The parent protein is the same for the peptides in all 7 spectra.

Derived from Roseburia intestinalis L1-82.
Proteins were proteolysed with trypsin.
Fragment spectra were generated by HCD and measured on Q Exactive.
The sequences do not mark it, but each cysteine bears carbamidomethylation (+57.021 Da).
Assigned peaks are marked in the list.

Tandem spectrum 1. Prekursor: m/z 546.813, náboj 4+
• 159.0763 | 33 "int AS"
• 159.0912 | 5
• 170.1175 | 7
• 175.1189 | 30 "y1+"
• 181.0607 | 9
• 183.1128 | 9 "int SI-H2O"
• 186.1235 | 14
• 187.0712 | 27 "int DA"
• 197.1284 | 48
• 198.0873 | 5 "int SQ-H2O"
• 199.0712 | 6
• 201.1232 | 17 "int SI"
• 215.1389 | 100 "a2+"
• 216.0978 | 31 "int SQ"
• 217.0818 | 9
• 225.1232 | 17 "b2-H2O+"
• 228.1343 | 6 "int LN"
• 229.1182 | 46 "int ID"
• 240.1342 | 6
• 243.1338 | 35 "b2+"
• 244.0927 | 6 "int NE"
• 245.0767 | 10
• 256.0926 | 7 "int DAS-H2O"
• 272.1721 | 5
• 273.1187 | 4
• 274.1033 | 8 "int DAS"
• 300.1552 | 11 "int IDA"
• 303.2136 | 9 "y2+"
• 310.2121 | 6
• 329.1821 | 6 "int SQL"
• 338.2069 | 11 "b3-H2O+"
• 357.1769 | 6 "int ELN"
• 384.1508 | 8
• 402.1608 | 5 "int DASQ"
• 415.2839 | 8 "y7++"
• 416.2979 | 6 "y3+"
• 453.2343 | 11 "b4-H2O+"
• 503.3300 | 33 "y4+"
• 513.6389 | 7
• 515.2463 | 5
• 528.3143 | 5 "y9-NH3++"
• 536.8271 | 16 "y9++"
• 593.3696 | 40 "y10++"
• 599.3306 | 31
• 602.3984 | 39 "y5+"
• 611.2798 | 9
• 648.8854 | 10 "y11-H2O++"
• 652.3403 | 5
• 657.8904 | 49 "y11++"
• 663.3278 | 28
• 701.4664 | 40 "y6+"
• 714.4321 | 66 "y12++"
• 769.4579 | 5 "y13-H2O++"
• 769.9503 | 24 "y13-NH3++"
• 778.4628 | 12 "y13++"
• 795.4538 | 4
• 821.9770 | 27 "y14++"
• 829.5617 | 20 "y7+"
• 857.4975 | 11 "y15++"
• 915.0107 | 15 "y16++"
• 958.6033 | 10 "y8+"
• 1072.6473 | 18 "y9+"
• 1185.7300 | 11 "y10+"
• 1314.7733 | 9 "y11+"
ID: EIIDASQLELNEKVVSIKR [99%]

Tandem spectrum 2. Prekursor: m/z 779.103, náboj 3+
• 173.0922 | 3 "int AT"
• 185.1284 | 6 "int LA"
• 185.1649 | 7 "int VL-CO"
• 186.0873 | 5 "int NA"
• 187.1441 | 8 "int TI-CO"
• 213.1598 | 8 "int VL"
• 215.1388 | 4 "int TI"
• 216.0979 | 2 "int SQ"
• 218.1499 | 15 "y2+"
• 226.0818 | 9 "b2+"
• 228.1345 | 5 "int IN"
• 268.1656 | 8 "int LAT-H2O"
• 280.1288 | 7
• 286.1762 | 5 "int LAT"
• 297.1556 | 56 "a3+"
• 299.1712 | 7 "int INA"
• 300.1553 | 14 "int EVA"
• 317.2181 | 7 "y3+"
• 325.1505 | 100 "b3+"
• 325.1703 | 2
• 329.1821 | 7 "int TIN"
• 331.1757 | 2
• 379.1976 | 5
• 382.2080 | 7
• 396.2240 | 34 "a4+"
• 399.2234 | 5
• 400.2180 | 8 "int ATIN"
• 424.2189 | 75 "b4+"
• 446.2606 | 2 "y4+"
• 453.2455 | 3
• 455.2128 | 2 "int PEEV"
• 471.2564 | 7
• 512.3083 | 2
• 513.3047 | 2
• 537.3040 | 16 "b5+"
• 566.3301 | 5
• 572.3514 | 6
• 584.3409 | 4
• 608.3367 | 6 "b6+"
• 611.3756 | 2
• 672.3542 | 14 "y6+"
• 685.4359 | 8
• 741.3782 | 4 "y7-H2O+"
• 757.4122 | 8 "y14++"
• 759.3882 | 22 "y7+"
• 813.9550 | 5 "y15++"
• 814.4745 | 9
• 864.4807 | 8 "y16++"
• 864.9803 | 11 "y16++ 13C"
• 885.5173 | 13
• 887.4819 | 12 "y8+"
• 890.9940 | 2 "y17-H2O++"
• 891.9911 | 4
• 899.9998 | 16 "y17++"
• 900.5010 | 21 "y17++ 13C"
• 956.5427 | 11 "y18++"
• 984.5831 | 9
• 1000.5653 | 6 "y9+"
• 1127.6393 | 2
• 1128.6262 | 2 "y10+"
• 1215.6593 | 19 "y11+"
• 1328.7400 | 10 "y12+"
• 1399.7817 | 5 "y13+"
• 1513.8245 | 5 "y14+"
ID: (-17.03)-QNVVLATINALSQLKSPEEVAK [99%]

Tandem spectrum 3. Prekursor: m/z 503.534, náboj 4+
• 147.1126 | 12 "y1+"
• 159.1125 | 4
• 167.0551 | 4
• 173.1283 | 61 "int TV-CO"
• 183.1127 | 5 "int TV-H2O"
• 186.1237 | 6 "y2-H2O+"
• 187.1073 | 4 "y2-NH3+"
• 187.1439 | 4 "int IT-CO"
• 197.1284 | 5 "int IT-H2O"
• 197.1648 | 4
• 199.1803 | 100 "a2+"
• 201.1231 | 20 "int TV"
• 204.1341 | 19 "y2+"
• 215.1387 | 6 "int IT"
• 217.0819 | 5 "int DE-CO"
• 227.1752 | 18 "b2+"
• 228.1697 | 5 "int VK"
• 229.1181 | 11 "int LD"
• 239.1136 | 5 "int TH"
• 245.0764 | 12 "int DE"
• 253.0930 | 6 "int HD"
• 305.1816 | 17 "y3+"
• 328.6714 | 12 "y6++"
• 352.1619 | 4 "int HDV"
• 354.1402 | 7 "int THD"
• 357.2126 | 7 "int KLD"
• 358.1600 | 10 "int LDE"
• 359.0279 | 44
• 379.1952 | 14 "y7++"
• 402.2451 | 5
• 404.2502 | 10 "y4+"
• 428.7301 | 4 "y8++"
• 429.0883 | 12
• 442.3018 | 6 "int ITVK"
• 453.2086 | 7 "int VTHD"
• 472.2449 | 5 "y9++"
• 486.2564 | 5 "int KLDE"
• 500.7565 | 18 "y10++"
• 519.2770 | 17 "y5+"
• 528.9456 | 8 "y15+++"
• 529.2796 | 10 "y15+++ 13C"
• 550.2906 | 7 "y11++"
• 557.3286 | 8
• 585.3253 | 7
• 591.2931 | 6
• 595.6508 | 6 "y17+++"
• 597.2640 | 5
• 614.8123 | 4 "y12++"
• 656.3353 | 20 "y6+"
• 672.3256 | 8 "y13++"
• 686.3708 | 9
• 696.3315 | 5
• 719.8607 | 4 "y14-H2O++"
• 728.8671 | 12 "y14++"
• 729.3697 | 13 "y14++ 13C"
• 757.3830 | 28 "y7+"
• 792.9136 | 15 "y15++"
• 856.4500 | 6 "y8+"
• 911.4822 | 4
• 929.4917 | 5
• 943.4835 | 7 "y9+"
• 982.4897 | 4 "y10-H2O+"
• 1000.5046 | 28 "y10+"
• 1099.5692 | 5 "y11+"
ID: LITVKLDEVGSVTHDVTGK [99%]

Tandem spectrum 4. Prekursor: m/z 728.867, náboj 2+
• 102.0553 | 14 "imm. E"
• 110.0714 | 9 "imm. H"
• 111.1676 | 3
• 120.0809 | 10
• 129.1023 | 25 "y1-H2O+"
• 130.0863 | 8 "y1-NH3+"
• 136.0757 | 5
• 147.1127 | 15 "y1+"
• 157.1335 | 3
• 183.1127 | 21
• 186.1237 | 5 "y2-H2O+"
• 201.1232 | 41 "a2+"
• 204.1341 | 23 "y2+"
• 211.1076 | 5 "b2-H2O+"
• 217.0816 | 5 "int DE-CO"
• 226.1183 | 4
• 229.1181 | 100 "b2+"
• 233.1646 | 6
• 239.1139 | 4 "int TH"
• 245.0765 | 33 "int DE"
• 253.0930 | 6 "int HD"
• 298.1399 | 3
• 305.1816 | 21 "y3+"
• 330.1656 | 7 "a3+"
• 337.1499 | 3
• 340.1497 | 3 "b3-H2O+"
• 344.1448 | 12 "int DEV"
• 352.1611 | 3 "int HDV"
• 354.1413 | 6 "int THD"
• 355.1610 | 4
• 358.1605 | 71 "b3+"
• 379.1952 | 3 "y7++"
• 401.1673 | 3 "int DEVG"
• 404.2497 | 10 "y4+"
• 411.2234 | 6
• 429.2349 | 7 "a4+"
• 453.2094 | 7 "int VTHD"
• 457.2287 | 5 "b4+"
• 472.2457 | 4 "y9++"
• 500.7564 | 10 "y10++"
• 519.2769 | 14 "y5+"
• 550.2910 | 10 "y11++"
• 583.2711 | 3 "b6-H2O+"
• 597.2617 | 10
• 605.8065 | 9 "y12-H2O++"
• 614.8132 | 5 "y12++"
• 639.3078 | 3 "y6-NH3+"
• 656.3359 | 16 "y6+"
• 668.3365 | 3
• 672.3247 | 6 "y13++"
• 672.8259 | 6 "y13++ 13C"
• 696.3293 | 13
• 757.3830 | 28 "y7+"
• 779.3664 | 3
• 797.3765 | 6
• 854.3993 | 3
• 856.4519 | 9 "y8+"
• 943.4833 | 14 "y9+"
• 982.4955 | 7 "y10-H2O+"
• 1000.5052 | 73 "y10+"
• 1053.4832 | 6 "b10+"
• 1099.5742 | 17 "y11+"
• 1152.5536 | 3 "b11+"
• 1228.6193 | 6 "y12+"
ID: LDEVGSVTHDVTGK [99%]

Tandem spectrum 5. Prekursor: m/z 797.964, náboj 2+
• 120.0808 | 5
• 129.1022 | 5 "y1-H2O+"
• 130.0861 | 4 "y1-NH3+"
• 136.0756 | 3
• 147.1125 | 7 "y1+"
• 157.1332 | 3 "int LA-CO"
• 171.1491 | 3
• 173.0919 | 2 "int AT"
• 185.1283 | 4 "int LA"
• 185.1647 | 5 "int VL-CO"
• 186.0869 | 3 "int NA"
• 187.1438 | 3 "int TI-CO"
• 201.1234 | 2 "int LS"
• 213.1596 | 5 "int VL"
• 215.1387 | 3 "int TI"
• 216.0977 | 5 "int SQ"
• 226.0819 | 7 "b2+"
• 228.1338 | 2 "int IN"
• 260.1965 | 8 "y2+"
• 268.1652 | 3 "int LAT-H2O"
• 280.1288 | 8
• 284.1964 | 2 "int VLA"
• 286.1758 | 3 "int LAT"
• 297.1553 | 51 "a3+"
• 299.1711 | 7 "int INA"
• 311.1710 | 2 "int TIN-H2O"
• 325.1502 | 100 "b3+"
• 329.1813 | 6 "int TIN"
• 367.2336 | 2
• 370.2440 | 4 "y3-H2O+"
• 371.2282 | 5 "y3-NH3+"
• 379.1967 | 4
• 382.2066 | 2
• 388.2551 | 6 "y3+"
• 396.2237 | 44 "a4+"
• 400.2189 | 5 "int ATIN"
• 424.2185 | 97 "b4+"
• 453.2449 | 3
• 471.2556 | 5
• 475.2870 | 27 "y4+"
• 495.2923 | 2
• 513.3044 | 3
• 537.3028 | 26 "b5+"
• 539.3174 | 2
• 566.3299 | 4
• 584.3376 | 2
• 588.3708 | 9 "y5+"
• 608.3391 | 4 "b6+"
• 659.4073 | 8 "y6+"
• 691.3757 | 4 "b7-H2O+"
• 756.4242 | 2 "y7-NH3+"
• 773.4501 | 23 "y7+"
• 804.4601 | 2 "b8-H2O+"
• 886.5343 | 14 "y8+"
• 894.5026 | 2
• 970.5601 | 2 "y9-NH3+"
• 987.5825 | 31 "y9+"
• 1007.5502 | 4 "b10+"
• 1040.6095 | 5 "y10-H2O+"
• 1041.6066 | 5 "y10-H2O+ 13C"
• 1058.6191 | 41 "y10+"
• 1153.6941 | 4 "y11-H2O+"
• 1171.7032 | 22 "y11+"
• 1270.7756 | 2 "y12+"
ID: (-17.03)-QNVVLATINALSQLK [99%]

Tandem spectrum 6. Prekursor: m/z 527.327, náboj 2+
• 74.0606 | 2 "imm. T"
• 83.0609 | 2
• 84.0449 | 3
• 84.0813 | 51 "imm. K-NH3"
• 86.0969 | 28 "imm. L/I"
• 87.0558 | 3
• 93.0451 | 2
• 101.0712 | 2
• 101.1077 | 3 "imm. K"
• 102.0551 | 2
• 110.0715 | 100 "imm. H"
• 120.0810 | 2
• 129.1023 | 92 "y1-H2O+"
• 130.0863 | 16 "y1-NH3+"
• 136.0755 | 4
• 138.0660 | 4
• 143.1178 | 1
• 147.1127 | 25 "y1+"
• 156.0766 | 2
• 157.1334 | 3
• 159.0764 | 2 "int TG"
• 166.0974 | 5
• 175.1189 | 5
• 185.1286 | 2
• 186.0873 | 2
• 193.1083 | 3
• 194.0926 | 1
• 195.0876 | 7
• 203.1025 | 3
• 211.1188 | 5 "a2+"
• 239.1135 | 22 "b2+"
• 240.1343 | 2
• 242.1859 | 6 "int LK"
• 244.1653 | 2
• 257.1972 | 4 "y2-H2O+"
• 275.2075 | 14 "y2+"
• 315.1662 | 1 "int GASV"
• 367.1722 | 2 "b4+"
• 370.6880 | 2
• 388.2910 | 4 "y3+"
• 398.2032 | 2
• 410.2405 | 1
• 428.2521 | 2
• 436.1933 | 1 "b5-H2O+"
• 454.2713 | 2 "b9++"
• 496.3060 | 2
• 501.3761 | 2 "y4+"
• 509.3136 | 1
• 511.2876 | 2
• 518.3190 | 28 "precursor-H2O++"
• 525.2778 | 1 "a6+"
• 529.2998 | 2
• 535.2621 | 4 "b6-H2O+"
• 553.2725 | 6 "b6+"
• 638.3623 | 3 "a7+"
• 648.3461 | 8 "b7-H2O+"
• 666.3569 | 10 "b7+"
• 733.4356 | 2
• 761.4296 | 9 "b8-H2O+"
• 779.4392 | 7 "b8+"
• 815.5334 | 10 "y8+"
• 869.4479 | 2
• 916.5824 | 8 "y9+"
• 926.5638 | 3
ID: HTGASVLLKK [99%]

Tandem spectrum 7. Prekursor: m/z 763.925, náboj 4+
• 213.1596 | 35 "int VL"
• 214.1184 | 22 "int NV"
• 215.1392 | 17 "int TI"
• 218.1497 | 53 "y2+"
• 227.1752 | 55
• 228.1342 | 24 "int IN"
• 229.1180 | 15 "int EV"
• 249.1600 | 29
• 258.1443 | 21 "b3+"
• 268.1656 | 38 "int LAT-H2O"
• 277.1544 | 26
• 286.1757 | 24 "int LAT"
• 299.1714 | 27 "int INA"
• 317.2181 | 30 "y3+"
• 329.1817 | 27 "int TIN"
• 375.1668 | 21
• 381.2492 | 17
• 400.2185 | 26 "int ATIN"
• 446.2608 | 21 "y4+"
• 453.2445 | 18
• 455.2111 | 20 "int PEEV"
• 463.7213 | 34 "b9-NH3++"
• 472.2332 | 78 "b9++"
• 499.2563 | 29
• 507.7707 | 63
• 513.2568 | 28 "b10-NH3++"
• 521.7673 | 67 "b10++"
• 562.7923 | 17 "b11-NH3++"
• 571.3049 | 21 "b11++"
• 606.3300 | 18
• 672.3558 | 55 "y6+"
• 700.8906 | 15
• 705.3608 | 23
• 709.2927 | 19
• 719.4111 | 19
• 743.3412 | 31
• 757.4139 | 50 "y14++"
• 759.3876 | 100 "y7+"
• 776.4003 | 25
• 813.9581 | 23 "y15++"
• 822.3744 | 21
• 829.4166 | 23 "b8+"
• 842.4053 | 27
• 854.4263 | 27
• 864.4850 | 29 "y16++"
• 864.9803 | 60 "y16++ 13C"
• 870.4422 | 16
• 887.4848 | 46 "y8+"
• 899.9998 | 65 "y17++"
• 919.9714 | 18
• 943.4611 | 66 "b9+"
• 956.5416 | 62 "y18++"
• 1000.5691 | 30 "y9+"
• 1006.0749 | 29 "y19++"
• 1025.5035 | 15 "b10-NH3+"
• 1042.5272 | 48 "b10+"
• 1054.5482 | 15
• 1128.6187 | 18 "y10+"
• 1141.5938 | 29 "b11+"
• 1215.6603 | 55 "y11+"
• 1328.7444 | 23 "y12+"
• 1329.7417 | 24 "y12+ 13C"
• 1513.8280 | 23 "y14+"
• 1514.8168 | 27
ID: SLGSNNKQNVVLATINALSQLKSPEEVAK [99%]

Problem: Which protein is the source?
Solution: Small ribosomal subunit protein uS5 (rpsE, C7GCY7).

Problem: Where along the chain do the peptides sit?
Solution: EIIDASQLELNEKVVSIKR (4-22), LITVKLDEVGSVTHDVTGK (73-91), LDEVGSVTHDVTGK (78-91), HTGASVLLKK (92-101), SLGSNNKQNVVLATINALSQLKSPEEVAK (130-158), QNVVLATINALSQLK (137-151), QNVVLATINALSQLKSPEEVAK (137-158).

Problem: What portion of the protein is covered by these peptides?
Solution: The covered part amounts to 77 of 169 residues (46%).